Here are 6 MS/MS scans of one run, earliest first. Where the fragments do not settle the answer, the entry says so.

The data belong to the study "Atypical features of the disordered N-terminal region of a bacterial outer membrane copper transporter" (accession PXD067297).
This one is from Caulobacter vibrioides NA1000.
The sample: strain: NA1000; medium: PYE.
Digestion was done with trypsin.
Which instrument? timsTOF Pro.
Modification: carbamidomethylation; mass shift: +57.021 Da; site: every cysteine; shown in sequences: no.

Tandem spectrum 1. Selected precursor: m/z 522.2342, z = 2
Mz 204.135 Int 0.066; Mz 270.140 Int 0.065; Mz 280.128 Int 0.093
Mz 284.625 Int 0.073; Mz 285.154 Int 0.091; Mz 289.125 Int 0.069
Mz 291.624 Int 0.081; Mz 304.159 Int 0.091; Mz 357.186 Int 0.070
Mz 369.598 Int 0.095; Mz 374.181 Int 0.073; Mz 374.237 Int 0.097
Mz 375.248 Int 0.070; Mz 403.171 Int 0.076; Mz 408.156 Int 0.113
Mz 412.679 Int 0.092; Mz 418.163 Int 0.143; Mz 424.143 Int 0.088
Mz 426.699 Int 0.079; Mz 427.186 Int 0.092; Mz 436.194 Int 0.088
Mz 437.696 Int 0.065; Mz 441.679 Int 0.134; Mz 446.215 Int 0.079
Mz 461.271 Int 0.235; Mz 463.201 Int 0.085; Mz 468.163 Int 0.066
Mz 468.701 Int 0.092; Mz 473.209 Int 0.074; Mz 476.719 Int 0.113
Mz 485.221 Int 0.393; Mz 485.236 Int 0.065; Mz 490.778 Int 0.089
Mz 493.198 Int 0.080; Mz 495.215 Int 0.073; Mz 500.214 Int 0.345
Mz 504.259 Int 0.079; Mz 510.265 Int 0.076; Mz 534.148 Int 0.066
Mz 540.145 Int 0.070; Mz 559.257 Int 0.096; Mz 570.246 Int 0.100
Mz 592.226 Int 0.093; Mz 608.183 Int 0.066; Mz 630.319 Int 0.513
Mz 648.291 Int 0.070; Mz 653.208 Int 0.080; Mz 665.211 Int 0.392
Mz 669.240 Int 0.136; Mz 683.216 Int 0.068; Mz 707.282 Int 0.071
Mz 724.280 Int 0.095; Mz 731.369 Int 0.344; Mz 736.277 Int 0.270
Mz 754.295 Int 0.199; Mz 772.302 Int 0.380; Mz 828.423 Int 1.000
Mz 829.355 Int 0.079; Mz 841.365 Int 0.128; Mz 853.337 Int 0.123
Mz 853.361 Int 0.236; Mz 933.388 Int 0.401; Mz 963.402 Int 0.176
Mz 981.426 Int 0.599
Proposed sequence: TAVGDDSGLGK and an aluminium ion in place of three protons (+23.958 Da), position not fixed by the fragments
Chance of being right: 90%
Observed mass: 1042.454 Da
Annotated peaks: 204.14 -> y2 | 374.24 -> y4 | 427.19 -> y9-H2O²⁺ | 436.19 -> y9²⁺ | 461.27 -> y5 | 463.20 -> y10-NH3²⁺ | 468.16 -> b5 | 754.30 -> y8-H2O | 772.30 -> y8 | 853.36 -> y9-H2O

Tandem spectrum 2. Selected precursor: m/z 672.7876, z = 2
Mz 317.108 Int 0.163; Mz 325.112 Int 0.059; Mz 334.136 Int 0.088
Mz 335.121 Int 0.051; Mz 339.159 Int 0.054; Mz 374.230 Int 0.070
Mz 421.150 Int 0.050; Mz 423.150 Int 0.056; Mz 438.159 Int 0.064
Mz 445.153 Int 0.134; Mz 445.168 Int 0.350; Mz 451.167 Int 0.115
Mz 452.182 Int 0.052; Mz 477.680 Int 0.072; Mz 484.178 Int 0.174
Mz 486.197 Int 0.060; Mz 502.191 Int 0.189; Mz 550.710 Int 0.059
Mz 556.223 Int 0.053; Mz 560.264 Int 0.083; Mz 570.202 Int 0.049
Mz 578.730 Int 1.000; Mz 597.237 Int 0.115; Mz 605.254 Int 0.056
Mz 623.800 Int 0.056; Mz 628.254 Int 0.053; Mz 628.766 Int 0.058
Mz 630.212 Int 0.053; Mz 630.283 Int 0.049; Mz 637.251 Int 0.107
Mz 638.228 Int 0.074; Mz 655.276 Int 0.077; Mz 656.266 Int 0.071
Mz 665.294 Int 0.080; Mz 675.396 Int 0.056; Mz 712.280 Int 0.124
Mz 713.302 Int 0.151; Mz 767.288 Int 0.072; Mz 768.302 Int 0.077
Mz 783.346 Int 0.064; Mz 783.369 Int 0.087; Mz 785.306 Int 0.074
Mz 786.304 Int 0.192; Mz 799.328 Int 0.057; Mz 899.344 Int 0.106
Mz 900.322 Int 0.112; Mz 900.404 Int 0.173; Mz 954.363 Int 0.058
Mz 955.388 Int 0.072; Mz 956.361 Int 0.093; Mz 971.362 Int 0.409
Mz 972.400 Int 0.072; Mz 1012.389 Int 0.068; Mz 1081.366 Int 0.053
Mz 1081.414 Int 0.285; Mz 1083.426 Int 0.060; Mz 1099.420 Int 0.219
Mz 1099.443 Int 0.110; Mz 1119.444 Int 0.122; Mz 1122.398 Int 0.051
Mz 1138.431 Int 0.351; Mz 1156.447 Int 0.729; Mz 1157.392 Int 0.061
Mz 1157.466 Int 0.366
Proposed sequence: SGDGQGPGEDAQGVA
Chance of being right: 99%
Backbone bonds with an ion: 9 of 14
Observed mass: 1343.561 Da
Annotated peaks: 317.11 -> b4 | 445.17 -> b5 | 484.18 -> b6-H2O | 502.19 -> b6 | 560.26 -> y6 | 656.27 -> b8 | 767.29 -> b9-H2O | 785.31 -> b9 | 900.32 -> b10 | 900.40 -> y10 | 971.36 -> b11 | 1081.41 -> b12-H2O | 1099.42 -> b12 | 1138.43 -> b13-H2O | 1156.45 -> b13

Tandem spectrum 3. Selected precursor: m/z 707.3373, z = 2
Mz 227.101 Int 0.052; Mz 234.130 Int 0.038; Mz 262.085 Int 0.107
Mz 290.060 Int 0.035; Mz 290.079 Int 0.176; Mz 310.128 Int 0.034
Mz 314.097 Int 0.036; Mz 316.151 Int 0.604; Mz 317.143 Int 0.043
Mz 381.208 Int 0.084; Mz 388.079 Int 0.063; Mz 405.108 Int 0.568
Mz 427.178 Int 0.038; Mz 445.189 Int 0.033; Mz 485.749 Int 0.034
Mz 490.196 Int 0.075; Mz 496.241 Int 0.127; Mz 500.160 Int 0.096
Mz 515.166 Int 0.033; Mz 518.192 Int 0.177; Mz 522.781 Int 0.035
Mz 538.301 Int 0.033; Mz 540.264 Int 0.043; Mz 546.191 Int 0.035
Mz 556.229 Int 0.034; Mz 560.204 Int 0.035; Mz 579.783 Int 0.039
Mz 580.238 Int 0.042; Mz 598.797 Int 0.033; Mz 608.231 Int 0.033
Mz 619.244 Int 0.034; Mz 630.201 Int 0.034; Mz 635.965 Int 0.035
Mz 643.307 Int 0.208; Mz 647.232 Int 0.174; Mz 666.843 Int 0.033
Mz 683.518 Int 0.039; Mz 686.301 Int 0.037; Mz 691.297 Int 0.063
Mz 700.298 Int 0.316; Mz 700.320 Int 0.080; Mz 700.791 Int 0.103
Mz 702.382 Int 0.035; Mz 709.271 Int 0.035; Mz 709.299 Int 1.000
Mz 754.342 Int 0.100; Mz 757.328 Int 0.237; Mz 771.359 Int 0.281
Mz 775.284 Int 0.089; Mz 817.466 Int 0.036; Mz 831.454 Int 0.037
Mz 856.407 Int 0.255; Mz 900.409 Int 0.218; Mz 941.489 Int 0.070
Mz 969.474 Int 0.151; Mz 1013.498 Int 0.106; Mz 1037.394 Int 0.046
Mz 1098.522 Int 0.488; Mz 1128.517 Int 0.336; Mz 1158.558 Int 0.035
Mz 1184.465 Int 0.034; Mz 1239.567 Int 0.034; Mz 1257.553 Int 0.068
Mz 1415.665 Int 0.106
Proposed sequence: GERDPMAVIEPEA
Chance of being right: 85%
Backbone bonds with an ion: 5 of 12
Observed mass: 1412.660 Da
Annotated peaks: 316.15 -> y3 | 427.18 -> y4-H2O | 445.19 -> y4 | 540.26 -> y5-H2O | 686.30 -> b6 | 757.33 -> b7 | 856.41 -> b8 | 941.49 -> a9 | 969.47 -> b9 | 1098.52 -> b10

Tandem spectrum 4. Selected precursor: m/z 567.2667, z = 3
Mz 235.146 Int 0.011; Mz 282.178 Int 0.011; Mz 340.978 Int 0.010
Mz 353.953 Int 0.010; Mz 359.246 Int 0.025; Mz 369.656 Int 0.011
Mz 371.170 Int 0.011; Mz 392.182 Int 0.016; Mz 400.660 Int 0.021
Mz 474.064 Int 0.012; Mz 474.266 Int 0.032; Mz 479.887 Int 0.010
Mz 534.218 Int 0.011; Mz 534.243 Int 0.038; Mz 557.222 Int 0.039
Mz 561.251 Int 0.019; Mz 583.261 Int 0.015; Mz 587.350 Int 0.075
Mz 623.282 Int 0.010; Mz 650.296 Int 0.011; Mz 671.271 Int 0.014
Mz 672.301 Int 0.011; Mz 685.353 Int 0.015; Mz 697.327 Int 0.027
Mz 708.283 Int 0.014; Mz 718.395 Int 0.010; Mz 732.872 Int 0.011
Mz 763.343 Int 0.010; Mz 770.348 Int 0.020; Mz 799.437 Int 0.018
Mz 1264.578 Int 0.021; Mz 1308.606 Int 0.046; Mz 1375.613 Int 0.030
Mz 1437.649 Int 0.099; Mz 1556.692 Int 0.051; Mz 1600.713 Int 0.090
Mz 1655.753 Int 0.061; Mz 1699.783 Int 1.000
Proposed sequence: VYEVVGDTPDLDIAR, carrying a calcium ion in place of two protons (+37.947 Da) at an undetermined site
Chance of being right: 90%
Observed mass: 1698.778 Da
Annotated peaks: 235.15 -> a2 | 392.18 -> b3 | 474.27 -> y4 | 479.89 -> y13³⁺ | 534.24 -> y14³⁺ | 587.35 -> y5 | 685.35 -> y6-NH3 | 799.44 -> y7 | 1308.61 -> y12 | 1437.65 -> y13 | 1600.71 -> y14 | 1699.78 -> precursor

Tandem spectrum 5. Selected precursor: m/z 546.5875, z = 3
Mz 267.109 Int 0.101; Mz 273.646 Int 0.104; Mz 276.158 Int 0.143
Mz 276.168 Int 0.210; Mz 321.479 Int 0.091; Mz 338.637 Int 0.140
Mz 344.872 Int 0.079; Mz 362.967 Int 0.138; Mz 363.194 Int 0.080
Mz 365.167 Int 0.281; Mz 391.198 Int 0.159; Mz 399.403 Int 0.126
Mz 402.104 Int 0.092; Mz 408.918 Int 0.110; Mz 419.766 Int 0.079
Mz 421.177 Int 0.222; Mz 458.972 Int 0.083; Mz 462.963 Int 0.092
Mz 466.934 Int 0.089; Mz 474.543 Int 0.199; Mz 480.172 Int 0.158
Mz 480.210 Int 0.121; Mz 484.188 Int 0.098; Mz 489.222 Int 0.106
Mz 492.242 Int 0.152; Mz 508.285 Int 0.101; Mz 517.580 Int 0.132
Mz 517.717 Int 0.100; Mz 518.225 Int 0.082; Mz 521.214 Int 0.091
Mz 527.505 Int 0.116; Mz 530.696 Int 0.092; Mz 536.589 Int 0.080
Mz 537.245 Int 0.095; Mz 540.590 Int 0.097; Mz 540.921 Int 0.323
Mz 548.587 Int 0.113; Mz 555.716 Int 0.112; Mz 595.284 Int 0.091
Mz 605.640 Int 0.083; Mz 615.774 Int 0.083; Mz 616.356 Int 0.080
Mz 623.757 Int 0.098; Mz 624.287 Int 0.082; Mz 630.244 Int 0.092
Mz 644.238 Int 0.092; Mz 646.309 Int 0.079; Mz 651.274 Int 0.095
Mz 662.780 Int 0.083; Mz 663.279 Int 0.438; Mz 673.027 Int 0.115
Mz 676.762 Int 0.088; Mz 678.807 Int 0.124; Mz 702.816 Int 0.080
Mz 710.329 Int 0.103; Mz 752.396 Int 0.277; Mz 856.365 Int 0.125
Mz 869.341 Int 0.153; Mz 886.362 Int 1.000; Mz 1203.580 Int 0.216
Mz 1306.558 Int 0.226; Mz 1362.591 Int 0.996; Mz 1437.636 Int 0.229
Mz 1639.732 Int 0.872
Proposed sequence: SLIGYQGEFLTDTR and a calcium ion in place of two protons (+37.947 Da), position not fixed by the fragments
Chance of being right: 40%
Observed mass: 1636.741 Da
Annotated peaks: 276.17 -> y2 | 391.20 -> y3 | 492.24 -> y4 | 517.58 -> y13³⁺ | 540.59 -> precursor-H2O³⁺ | 662.78 -> y11²⁺ | 752.40 -> y6 | 869.34 -> b8-NH3 | 886.36 -> b8 | 1362.59 -> b12 | 1437.64 -> y12

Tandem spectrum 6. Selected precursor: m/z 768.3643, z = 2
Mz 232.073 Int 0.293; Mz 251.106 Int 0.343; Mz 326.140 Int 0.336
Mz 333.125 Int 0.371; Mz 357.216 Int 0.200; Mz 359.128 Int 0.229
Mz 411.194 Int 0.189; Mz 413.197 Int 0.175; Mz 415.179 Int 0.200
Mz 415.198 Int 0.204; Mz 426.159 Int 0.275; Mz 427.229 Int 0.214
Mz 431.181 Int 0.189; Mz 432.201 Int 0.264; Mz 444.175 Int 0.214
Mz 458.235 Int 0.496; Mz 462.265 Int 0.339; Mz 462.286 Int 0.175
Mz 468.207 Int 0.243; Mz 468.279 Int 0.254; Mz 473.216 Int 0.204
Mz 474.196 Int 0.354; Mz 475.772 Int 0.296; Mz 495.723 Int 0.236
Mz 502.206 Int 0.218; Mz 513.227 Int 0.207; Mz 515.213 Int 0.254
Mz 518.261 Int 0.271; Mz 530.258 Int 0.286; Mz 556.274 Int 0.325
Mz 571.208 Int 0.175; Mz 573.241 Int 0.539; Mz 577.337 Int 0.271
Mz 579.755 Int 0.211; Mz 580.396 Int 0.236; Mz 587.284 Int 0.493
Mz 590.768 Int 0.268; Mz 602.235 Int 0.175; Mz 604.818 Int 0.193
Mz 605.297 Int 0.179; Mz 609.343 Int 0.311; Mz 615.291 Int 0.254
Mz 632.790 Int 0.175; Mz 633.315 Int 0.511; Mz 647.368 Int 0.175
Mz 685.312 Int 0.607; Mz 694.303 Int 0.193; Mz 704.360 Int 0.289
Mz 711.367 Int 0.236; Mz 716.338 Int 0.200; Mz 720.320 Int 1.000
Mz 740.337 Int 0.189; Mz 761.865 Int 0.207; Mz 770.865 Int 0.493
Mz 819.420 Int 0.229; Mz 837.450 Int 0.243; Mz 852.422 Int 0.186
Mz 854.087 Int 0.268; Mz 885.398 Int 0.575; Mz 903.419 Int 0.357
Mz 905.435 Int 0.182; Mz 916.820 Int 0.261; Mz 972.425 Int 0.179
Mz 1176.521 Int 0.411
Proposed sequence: IQENAEFASADLDL
Chance of being right: 80%
Observed mass: 1534.714 Da
Annotated peaks: 444.18 -> internal ENAE | 468.21 -> b4-NH3 | 556.27 -> b5 | 615.29 -> y6-H2O | 633.32 -> y6 | 685.31 -> b6 | 704.36 -> y7 | 885.40 -> b8-H2O | 903.42 -> b8 | 972.43 -> b9-H2O | 1176.52 -> b11